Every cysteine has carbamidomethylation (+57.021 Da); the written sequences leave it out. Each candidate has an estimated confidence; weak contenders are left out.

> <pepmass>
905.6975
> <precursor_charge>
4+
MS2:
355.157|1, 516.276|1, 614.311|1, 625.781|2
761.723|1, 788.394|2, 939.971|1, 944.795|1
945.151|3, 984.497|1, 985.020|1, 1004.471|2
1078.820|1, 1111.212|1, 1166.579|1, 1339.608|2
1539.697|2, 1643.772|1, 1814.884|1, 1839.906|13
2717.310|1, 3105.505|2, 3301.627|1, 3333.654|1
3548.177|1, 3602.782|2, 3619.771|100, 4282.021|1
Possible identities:
* ERPCLQGYYTAAELKPVFDRPPQDSNAPGASGK	90%
Formula: C158H243N45O51S; Error: +2.3 ppm; Share of listed intensity explained: 86%; Backbone bonds with an ion: 9 of 32; Observed mass: 3618.761 Da; Residues whose order the peaks leave open: E1-Y8, Y9-A11, A12-E13, P16-V17, F18-Q23, S25-A27, P28-K33
What each peak is: {"parent": 3619.771, "y18": 1839.906, "b8": 1004.471, "b11": 1339.608, "y9": 788.394, "b10-H2O²⁺": 625.781, "b13": 1539.697, "b23": 2717.310, "y19²⁺": 984.497, "y6": 516.276, "b24³⁺": 944.795, "y16": 1643.772}

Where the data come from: The sample material stems from Mus musculus. Recorded for this sample: material: sperm from caudal epididymis; time: 8 weeks old; multiplexed genotypes: Tmem232 knockout and wild type. Enzymatic digestion was performed using trypsin. Instrument for these spectra: timsTOF Pro. These are deconvoluted peaks, so an ion of higher charge, the precursor included, can appear at its 1+ m/z.